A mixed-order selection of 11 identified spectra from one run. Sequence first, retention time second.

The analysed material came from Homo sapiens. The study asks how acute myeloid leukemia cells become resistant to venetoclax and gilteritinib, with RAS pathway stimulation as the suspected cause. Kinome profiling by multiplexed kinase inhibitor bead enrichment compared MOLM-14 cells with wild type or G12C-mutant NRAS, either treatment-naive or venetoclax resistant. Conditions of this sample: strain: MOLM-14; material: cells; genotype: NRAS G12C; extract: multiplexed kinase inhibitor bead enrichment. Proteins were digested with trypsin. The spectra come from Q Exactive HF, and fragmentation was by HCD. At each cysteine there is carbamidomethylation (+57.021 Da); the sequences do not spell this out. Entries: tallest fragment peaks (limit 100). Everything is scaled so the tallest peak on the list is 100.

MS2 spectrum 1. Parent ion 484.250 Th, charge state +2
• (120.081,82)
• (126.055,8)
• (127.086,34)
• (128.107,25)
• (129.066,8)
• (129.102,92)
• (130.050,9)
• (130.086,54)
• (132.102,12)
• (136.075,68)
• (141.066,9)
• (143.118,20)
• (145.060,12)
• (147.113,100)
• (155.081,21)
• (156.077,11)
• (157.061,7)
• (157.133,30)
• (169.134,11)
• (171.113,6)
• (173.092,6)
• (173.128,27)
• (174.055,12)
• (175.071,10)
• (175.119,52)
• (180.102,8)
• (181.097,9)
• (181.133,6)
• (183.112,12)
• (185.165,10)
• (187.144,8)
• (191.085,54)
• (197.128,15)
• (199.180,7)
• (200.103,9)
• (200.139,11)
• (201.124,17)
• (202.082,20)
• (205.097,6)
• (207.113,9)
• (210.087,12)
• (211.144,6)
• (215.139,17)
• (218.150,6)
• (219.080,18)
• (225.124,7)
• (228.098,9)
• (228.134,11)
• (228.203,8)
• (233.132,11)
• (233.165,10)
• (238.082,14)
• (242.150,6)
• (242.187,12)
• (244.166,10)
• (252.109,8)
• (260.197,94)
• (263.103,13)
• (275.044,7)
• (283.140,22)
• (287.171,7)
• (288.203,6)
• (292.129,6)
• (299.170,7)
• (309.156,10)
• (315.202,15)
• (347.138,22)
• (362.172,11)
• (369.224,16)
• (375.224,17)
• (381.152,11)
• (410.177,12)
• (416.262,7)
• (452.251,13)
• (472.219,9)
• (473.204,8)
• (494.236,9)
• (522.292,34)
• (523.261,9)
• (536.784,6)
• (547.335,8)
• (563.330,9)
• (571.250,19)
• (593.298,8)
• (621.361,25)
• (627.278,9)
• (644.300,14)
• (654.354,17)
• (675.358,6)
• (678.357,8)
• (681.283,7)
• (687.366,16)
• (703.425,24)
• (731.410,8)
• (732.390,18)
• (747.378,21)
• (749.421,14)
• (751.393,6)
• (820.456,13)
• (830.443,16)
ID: M(ox)AQVFDLK (confidence 99%)
What each peak is: {"147.11": "y1+", "260.20": "y2+", "375.22": "y3+", "522.29": "y4+", "621.36": "y5+", "749.42": "y6+", "820.46": "y7+", "219.08": "b2+", "347.14": "b3+", "129.10": "y1-H2O+", "130.09": "y1-NH3+", "242.19": "y2-H2O+", "731.41": "y6-H2O+", "732.39": "y6-NH3+", "155.08": "b2-CH4SO+", "283.14": "b3-CH4SO+", "644.30": "b6-CH4SO+", "191.09": "a2+", "452.25": "precursor-CH4SO++", "299.17": "internal-AQV", "362.17": "internal-VFD", "120.08": "immonium F"}
tR = 66.1 min

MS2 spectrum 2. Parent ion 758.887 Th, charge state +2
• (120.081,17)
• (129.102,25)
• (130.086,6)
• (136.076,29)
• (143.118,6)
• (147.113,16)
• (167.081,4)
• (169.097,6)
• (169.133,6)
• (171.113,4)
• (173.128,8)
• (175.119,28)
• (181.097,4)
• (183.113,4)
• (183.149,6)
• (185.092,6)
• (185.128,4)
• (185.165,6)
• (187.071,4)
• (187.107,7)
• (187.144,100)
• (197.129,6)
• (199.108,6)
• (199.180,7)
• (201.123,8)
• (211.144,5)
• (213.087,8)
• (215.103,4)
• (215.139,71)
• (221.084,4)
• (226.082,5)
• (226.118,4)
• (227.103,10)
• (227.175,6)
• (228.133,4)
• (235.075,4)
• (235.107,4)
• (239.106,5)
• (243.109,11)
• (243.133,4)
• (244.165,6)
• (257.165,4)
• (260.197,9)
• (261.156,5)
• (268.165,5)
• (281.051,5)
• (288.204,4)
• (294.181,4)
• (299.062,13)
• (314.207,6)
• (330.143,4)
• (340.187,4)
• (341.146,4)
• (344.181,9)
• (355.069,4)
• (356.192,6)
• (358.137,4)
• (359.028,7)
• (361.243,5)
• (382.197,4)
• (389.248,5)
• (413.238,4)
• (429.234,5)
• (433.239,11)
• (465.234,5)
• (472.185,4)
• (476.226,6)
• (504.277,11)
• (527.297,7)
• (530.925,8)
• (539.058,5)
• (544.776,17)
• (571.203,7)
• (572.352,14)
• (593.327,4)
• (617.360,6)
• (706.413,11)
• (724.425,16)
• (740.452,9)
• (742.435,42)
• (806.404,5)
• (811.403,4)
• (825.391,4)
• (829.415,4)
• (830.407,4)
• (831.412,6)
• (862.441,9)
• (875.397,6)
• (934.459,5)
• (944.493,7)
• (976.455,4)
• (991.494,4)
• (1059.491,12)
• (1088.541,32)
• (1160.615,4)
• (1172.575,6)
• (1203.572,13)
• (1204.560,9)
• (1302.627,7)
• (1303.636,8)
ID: TLVDPENMLATANK (confidence 99%)
What each peak is: {"147.11": "y1+", "261.16": "y2+", "433.24": "y4+", "504.28": "y5+", "617.36": "y6+", "862.44": "y8+", "991.49": "y9+", "1088.54": "y10+", "544.78": "y10++", "1203.57": "y11+", "1302.63": "y12+", "215.14": "b2+", "314.21": "b3+", "429.23": "b4+", "129.10": "y1-H2O+", "130.09": "y1-NH3+", "197.13": "b2-H2O+", "187.14": "a2+", "341.15": "internal-PEN", "472.19": "internal-PENM", "1303.64": "y12+ isotope"}
tR = 100.9 min

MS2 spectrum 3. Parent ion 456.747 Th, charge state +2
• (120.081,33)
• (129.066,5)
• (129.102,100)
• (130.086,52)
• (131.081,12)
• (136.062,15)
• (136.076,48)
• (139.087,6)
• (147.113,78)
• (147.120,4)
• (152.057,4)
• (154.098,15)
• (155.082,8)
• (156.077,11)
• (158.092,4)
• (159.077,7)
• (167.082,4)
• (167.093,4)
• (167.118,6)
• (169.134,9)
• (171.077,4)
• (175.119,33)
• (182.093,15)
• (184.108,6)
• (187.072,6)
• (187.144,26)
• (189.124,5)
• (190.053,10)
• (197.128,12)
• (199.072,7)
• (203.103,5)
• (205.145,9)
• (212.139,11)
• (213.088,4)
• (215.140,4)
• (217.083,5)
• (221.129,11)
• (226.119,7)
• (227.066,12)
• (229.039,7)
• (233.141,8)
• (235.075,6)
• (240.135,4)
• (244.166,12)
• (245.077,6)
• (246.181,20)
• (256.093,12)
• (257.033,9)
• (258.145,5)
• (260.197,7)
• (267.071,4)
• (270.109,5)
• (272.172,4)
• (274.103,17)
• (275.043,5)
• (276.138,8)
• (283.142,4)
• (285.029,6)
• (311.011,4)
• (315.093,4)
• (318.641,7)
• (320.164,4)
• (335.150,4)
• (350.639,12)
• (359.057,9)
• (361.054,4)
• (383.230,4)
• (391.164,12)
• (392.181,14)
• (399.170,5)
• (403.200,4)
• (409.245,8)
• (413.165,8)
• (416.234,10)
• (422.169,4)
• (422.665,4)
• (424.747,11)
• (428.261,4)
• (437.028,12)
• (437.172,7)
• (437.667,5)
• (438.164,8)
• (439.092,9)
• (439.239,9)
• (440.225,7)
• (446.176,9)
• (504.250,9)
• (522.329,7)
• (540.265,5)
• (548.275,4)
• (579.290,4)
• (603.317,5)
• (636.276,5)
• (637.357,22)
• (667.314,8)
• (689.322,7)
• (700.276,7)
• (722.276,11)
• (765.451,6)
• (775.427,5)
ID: M(ox)KDVYLK (confidence 95%)
What each peak is: {"147.11": "y1+", "260.20": "y2+", "522.33": "y4+", "637.36": "y5+", "765.45": "y6+", "383.23": "y6++", "276.14": "b2+", "391.16": "b3+", "129.10": "y1-H2O+", "130.09": "y1-NH3+", "212.14": "b2-CH4SO+", "636.28": "b5-NH3+", "318.64": "b5-NH3++", "424.75": "precursor-CH4SO++", "136.08": "immonium Y"}
tR = 17.1 min

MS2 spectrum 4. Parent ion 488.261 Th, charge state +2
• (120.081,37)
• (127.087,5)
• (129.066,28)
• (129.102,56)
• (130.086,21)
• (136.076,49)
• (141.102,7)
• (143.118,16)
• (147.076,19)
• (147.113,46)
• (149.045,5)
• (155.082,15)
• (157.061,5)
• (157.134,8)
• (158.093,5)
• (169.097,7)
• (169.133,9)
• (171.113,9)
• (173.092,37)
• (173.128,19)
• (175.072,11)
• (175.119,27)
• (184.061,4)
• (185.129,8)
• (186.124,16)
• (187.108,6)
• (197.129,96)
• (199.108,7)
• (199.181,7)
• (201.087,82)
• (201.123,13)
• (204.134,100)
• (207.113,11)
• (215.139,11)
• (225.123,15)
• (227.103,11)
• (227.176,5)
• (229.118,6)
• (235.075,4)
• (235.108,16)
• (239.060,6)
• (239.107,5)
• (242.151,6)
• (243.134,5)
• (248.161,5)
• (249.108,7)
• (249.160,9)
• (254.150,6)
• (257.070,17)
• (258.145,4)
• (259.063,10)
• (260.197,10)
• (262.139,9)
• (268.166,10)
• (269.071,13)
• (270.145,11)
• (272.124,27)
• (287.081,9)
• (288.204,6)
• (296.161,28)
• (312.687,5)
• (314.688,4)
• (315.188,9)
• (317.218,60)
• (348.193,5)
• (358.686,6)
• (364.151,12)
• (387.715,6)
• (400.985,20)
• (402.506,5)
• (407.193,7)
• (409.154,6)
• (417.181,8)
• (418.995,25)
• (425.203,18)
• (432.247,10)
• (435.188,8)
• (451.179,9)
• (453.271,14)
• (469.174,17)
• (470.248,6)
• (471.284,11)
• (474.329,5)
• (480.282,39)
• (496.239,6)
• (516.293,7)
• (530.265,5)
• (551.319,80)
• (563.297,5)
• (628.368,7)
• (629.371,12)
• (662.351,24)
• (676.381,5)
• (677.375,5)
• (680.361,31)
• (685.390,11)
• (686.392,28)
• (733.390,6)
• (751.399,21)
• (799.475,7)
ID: (pyro)-QLAAYIADK (confidence 98%)
What each peak is: {"147.11": "y1+", "262.14": "y2+", "680.36": "y6+", "751.40": "y7+", "225.12": "b2+", "296.16": "b3+", "530.27": "b5+", "129.10": "y1-H2O+", "130.09": "y1-NH3+", "662.35": "y6-H2O+", "733.39": "y7-H2O+", "207.11": "b2-H2O+", "197.13": "a2+", "268.17": "a3+", "348.19": "internal-AYI", "136.08": "immonium Y"}
tR = 61.7 min

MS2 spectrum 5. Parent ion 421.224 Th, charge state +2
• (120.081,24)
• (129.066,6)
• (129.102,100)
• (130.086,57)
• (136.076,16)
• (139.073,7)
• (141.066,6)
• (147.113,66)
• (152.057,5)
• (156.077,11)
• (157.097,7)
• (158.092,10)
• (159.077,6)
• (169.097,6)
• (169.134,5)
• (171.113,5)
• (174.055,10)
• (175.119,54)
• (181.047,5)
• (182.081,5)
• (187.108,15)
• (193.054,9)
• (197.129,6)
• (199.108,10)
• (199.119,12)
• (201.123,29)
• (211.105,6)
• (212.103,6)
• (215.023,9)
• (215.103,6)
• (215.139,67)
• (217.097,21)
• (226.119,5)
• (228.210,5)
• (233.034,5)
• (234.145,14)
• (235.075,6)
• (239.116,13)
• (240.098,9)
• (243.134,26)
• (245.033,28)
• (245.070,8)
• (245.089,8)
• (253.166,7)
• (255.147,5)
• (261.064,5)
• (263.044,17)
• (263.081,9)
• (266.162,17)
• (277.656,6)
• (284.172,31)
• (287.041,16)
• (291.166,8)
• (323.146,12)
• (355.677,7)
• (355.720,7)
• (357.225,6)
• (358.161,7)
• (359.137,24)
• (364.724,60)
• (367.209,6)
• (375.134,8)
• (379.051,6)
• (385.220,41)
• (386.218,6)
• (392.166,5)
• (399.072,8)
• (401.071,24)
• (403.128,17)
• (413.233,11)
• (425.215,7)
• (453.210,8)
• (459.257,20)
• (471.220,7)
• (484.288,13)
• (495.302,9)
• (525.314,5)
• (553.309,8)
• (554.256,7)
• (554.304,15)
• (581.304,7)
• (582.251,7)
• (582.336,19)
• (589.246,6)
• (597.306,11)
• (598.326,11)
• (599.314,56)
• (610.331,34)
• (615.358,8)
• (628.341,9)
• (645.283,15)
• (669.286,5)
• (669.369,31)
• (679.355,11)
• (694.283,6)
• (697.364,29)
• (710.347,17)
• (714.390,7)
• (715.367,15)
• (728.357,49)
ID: LEDVTHK (confidence 99%)
What each peak is: {"147.11": "y1+", "284.17": "y2+", "385.22": "y3+", "484.29": "y4+", "599.31": "y5+", "728.36": "y6+", "243.13": "b2+", "358.16": "b3+", "129.10": "y1-H2O+", "130.09": "y1-NH3+", "266.16": "y2-H2O+", "367.21": "y3-H2O+", "581.30": "y5-H2O+", "710.35": "y6-H2O+", "355.68": "y6-H2O++", "215.14": "a2+", "453.21": "internal-DVTH"}
tR = 10.5 min

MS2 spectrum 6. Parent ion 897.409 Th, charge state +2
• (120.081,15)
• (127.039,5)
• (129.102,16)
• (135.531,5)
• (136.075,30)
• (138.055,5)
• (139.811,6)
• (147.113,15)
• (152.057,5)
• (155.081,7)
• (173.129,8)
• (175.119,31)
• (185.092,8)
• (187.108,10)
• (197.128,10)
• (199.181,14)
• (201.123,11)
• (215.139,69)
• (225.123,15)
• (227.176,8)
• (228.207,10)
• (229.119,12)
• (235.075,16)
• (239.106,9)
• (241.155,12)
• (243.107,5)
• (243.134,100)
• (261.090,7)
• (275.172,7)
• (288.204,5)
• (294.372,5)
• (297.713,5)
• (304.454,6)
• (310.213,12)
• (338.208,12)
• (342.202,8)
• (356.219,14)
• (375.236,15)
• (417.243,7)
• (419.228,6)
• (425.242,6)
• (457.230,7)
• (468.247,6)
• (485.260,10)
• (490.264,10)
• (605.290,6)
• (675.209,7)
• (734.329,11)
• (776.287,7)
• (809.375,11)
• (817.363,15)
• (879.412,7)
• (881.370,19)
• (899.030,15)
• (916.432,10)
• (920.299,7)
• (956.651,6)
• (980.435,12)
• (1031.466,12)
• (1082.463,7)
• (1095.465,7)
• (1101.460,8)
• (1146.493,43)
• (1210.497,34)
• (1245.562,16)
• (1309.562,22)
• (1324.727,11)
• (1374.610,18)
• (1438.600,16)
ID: ELIEVDDVM(ox)EDDSLR (confidence 99%)
What each peak is: {"175.12": "y1+", "288.20": "y2+", "375.24": "y3+", "490.26": "y4+", "605.29": "y5+", "734.33": "y6+", "881.37": "y7+", "980.44": "y8+", "1095.47": "y9+", "1210.50": "y10+", "1309.56": "y11+", "1438.60": "y12+", "243.13": "b2+", "356.22": "b3+", "485.26": "b4+", "916.43": "y8-CH4SO+", "1031.47": "y9-CH4SO+", "1146.49": "y10-CH4SO+", "1245.56": "y11-CH4SO+", "1374.61": "y12-CH4SO+", "225.12": "b2-H2O+", "338.21": "b3-H2O+", "215.14": "a2+", "173.13": "internal-SL-CO", "199.18": "internal-LI-CO", "201.12": "internal-SL", "227.18": "internal-LI", "229.12": "internal-EV", "342.20": "internal-IEV", "457.23": "internal-IEVD"}
tR = 98.4 min

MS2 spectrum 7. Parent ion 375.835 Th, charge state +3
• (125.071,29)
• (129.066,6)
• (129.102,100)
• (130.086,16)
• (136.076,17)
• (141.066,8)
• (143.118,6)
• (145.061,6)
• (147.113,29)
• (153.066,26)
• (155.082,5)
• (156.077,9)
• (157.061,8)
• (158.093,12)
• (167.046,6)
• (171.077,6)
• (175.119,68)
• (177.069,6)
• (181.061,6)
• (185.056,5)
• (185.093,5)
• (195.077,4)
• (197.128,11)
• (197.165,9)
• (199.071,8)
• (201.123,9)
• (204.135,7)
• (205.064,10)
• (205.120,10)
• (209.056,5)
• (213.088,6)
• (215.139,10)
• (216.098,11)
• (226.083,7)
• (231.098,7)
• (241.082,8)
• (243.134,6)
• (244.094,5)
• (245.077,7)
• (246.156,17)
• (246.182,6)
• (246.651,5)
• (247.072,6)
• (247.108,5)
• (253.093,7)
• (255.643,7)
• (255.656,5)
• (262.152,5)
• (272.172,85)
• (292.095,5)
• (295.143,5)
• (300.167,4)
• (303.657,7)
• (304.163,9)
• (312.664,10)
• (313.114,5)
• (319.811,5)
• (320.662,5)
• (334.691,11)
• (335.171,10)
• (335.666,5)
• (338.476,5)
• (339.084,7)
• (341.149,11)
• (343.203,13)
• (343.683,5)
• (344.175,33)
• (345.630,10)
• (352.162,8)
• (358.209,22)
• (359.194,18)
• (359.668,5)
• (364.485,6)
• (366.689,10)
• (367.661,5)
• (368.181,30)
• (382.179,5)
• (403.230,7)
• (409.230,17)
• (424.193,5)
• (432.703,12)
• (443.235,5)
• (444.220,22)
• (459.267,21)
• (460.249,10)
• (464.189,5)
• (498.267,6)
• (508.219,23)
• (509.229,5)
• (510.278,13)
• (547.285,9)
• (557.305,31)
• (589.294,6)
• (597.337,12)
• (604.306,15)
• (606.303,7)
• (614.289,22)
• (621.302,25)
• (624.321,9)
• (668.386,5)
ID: NEEENTHPR (confidence 99%)
What each peak is: {"175.12": "y1+", "272.17": "y2+", "409.23": "y3+", "205.12": "y3++", "510.28": "y4+", "255.64": "y4++", "624.32": "y5+", "312.66": "y5++", "244.09": "b2+", "158.09": "y1-NH3+", "303.66": "y5-H2O++", "368.18": "y6-H2O++", "432.70": "y7-H2O++", "226.08": "b2-H2O+", "216.10": "a2+"}
tR = 5.4 min

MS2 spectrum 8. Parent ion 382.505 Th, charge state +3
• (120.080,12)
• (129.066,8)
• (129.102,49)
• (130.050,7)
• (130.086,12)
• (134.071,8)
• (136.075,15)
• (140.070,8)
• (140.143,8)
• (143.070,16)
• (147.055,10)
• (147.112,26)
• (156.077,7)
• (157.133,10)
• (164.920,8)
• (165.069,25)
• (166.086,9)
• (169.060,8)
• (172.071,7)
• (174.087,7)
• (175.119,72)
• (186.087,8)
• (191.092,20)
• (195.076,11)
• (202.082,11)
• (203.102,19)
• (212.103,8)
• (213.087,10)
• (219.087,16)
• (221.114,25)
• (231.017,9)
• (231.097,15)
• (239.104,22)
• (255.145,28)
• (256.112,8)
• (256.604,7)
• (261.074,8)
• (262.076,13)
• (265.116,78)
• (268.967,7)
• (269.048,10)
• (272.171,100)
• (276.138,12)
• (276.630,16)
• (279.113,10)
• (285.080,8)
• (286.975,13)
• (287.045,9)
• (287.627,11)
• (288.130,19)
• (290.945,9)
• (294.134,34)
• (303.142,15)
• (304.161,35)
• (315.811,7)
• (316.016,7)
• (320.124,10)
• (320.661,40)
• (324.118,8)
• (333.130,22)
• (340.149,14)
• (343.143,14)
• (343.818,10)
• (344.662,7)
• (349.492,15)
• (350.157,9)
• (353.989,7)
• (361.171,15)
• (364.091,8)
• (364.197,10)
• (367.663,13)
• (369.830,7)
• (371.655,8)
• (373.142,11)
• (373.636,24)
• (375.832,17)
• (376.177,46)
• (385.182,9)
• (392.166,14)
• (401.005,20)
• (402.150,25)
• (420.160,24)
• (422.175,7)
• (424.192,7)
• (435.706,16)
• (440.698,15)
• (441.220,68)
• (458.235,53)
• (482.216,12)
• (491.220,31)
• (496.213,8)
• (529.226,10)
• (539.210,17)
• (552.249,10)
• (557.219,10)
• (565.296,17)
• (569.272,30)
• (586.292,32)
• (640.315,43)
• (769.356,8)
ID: M(ox)QTEAQHER (confidence 99%)
What each peak is: {"175.12": "y1+", "304.16": "y2+", "441.22": "y3+", "221.11": "y3++", "640.32": "y5+", "320.66": "y5++", "769.36": "y6+", "385.18": "y6++", "435.71": "y7++", "424.19": "y3-NH3+", "552.25": "y4-NH3+", "276.14": "y4-H2O++", "276.63": "y4-NH3++", "376.18": "y6-H2O++", "491.22": "y8-NH3++", "212.10": "b2-CH4SO+", "361.17": "precursor-CH4SO+++"}
tR = 3.1 min

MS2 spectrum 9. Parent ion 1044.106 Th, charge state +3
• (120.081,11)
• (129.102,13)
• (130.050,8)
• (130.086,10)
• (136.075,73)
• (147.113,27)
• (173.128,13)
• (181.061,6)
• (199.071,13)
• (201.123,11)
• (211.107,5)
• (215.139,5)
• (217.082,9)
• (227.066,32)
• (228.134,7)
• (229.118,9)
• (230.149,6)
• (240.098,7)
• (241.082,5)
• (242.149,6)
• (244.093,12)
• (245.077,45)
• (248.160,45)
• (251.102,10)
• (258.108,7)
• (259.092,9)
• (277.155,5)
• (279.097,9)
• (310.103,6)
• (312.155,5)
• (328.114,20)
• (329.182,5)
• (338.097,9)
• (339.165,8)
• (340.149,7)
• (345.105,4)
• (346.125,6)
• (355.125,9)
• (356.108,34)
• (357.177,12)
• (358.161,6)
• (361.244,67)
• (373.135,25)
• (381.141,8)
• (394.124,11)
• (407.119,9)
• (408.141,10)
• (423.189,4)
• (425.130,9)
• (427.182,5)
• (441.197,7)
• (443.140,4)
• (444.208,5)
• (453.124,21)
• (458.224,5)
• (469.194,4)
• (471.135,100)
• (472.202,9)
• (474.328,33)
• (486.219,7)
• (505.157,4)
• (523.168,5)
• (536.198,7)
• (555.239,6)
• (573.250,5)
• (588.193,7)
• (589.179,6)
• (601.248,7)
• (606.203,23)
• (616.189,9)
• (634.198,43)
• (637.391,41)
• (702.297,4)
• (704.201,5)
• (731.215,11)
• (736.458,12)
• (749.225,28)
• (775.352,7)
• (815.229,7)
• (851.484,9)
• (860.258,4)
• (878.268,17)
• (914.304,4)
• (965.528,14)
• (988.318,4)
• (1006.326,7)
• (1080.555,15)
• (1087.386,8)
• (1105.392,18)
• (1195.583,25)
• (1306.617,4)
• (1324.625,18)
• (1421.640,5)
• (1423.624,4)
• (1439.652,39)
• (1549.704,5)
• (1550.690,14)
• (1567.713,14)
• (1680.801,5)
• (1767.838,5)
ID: (pyro)-QDEDYDEQVEESLQDEDDNDVYILTK (confidence 99%)
What each peak is: {"147.11": "y1+", "248.16": "y2+", "361.24": "y3+", "474.33": "y4+", "637.39": "y5+", "736.46": "y6+", "851.48": "y7+", "965.53": "y8+", "1080.56": "y9+", "1195.58": "y10+", "1324.63": "y11+", "1439.65": "y12+", "1567.71": "y13+", "1680.80": "y14+", "1767.84": "y15+", "227.07": "b2+", "356.11": "b3+", "471.14": "b4+", "634.20": "b5+", "749.23": "b6+", "878.27": "b7+", "1006.33": "b8+", "1105.39": "b9+", "129.10": "y1-H2O+", "130.09": "y1-NH3+", "230.15": "y2-H2O+", "1306.62": "y11-H2O+", "1421.64": "y12-H2O+", "1549.70": "y13-H2O+", "1550.69": "y13-NH3+", "775.35": "y13-H2O++", "338.10": "b3-H2O+", "453.12": "b4-H2O+", "616.19": "b5-H2O+", "731.22": "b6-H2O+", "860.26": "b7-H2O+", "988.32": "b8-H2O+", "1087.39": "b9-H2O+", "199.07": "a2+", "328.11": "a3+", "443.14": "a4+", "606.20": "a5+", "173.13": "internal-SL-CO", "201.12": "internal-SL", "211.11": "internal-VE-H2O", "215.14": "internal-LT", "217.08": "internal-ES", "228.13": "internal-QV", "229.12": "internal-VE", "240.10": "internal-EQ-H2O", "241.08": "internal-EE-H2O", "242.15": "internal-LQ", "244.09": "internal-QD", "245.08": "internal-DE", "251.10": "internal-DY-CO", "258.11": "internal-EQ", "259.09": "internal-EE", "277.16": "internal-YI", "279.10": "internal-DY", "329.18": "internal-SLQ", "339.17": "internal-EQV-H2O", "340.15": "internal-VEE-H2O", "345.11": "internal-DDN", "346.13": "internal-EES", "355.13": "internal-DEQ-H2O", "357.18": "internal-EQV", "358.16": "internal-VEE", "373.14": "internal-DEQ", "394.12": "internal-DYD", "408.14": "internal-EDY", "444.21": "internal-SLQD", "458.22": "internal-ESLQ", "472.20": "internal-DEQV", "486.22": "internal-EQVE", "523.17": "internal-DEDY", "536.20": "internal-YDEQ", "136.08": "immonium Y"}
tR = 123.7 min

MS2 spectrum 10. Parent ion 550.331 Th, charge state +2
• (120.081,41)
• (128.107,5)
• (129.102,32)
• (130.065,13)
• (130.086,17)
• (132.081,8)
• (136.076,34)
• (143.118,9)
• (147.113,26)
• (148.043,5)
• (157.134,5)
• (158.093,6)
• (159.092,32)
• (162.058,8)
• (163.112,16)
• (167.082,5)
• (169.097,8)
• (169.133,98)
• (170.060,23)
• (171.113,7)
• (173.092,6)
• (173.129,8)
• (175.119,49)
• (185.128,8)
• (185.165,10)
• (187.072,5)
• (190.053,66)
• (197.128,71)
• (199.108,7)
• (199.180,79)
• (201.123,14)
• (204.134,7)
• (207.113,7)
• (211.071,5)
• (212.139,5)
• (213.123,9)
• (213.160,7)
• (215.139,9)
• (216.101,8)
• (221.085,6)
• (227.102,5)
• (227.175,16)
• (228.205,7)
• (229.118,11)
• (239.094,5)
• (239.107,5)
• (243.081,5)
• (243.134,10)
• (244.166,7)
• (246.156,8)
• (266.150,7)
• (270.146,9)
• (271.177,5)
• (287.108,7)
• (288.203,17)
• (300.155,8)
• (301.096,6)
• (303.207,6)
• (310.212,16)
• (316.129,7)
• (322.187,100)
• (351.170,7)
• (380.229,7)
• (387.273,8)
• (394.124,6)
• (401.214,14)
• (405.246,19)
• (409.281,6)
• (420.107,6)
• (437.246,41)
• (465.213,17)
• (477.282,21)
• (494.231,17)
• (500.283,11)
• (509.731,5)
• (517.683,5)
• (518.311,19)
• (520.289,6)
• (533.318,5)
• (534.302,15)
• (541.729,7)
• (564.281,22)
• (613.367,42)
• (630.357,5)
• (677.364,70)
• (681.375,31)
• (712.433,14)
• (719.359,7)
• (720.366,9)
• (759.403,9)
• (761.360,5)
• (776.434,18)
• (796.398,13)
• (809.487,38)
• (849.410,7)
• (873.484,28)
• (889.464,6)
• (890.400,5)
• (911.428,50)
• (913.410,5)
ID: LIPVLVNGM(ox)K (confidence 99%)
What each peak is: {"147.11": "y1+", "351.17": "y3+", "465.21": "y4+", "564.28": "y5+", "677.36": "y6+", "776.43": "y7+", "873.48": "y8+", "437.25": "y8++", "227.18": "b2+", "129.10": "y1-H2O+", "130.09": "y1-NH3+", "401.21": "y4-CH4SO+", "500.28": "y5-CH4SO+", "613.37": "y6-CH4SO+", "712.43": "y7-CH4SO+", "759.40": "y7-NH3+", "809.49": "y8-CH4SO+", "405.25": "y8-CH4SO++", "199.18": "a2+", "310.21": "internal-IPV", "409.28": "internal-PVLV"}
tR = 98.8 min

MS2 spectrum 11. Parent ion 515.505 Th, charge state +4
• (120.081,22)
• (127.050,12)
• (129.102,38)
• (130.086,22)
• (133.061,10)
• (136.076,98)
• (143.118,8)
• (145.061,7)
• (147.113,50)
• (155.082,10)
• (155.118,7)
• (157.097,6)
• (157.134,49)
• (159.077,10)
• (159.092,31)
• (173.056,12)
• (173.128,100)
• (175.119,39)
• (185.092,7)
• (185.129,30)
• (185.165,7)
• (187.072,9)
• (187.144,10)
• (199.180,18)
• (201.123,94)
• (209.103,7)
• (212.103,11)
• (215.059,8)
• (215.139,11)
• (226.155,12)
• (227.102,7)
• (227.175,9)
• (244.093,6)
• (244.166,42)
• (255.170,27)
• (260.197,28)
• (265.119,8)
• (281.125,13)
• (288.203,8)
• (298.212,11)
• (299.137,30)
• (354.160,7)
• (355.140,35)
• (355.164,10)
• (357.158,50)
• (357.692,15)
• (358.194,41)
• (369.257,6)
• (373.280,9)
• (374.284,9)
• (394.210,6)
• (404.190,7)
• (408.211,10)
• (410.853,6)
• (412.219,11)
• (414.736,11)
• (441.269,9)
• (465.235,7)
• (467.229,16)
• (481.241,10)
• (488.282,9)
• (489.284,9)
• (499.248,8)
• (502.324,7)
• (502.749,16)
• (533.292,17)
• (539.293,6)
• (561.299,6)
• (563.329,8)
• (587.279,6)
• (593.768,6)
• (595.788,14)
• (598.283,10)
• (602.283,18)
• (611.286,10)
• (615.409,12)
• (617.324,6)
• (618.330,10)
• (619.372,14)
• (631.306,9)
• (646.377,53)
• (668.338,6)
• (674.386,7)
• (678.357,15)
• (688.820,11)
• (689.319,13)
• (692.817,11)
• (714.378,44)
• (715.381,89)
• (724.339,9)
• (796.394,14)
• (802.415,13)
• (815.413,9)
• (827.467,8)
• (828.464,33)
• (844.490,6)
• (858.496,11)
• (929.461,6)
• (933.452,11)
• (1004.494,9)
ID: LSPGGSLADAWAHQEGTHPK (confidence 99%)
What each peak is: {"147.11": "y1+", "244.17": "y2+", "539.29": "y5+", "668.34": "y6+", "796.39": "y7+", "933.45": "y8+", "467.23": "y8++", "1004.49": "y9+", "502.75": "y9++", "595.79": "y10++", "631.31": "y11++", "688.82": "y12++", "724.34": "y13++", "201.12": "b2+", "412.22": "b5+", "499.25": "b6+", "129.10": "y1-H2O+", "130.09": "y1-NH3+", "226.16": "y2-H2O+", "587.28": "y10-NH3++", "394.21": "b5-H2O+", "481.24": "b6-H2O+", "173.13": "a2+", "212.10": "internal-PGG", "299.14": "internal-SPGG", "159.09": "immonium W", "689.32": "y12++ isotope"}
Probable co-eluting peptide: GDDQLELIK/2 at m/z 515.77, with b2+ 173.06, y2+ 260.20, y3+ 373.28, y4+ 502.32, y5+ 615.41, y7+ 858.50
tR = 73.4 min